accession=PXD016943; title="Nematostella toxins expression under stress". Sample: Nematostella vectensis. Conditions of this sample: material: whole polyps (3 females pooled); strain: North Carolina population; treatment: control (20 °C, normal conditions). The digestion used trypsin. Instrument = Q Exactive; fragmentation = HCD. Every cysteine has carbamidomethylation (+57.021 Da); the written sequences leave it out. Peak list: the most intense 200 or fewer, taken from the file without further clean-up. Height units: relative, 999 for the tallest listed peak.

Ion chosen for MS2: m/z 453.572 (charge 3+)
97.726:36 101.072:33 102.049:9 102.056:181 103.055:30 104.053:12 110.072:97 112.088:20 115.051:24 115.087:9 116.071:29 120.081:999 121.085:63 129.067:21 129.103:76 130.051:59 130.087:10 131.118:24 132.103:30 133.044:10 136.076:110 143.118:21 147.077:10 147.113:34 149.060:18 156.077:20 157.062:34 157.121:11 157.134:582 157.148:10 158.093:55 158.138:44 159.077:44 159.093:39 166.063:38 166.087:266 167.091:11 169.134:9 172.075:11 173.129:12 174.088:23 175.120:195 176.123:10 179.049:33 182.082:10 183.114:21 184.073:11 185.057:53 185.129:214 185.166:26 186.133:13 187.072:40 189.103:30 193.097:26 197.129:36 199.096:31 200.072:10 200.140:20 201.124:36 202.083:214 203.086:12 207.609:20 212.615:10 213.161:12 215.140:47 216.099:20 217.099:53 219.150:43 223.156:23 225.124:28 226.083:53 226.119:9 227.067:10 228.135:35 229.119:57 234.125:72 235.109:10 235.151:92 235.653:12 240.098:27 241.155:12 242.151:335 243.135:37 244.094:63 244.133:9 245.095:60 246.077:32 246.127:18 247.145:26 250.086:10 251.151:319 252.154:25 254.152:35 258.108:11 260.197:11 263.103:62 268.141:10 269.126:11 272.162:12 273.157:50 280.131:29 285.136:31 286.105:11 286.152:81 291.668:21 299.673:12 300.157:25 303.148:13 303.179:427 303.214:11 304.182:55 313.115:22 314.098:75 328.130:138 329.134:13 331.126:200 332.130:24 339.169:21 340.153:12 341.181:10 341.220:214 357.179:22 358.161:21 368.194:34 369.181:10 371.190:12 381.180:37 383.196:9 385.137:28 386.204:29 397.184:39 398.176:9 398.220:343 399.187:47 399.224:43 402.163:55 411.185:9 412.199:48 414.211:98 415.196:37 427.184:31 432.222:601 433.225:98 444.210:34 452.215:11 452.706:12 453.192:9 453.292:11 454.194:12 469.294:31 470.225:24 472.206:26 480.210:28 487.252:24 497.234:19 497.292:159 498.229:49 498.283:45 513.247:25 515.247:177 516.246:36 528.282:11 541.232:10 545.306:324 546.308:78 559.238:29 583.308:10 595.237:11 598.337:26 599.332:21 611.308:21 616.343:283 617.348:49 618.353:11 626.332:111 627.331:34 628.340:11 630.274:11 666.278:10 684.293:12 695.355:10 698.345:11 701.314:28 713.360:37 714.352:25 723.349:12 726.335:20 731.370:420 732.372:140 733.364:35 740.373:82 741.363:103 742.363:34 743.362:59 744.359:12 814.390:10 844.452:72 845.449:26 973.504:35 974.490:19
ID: AISNELDALEQR (confidence 0.99)
Mods: none
Chemical formula: C56H95N17O22
Explained intensity: 43%
Bonds covered: 10 of 11
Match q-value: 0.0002
Species: Nematostella vectensis
Neutral mass: 1357.694 Da
Residues whose order the peaks leave open: A1-I2
Assigned peaks: 175.120 -> y1, 303.179 -> y2, 432.222 -> y3, 545.306 -> y4, 273.157 -> y4++, 616.343 -> y5, 731.370 -> y6, 844.452 -> y7, 973.504 -> y8, 487.252 -> y8++, 185.129 -> b2, 272.162 -> b3, 386.204 -> b4, 515.247 -> b5, 743.362 -> b7, 814.390 -> b8, 158.093 -> y1-NH3, 286.152 -> y2-NH3, 414.211 -> y3-H2O, 415.196 -> y3-NH3, 207.609 -> y3-H2O++, 528.282 -> y4-NH3, 598.337 -> y5-H2O, 299.673 -> y5-H2O++, 713.360 -> y6-H2O, 254.152 -> b3-H2O, 368.194 -> b4-H2O, 369.181 -> b4-NH3, 497.234 -> b5-H2O, 611.308 -> b6-NH3, 726.335 -> b7-NH3, 157.134 -> a2, 300.157 -> LDA internal, 313.115 -> SNE-H2O internal, 331.126 -> SNE internal, 339.169 -> NEL-H2O internal, 340.153 -> ELD-H2O internal, 357.179 -> NEL internal, 358.161 -> ELD internal, 444.210 -> ISNE internal, 472.206 -> NELD internal, 101.072 -> immonium Q, 102.056 -> immonium E, 112.088 -> immonium R-NH3, 158.138 -> a2 isotope, 176.123 -> y1 isotope, 186.133 -> b2 isotope, 304.182 -> y2 isotope, 332.130 -> SNE internal isotope, 433.225 -> y3 isotope, 516.246 -> b5 isotope, 546.308 -> y4 isotope, 617.348 -> y5 isotope, 618.353 -> y5 2nd isotope, 732.372 -> y6 isotope, 744.359 -> b7 isotope, 845.449 -> y7 isotope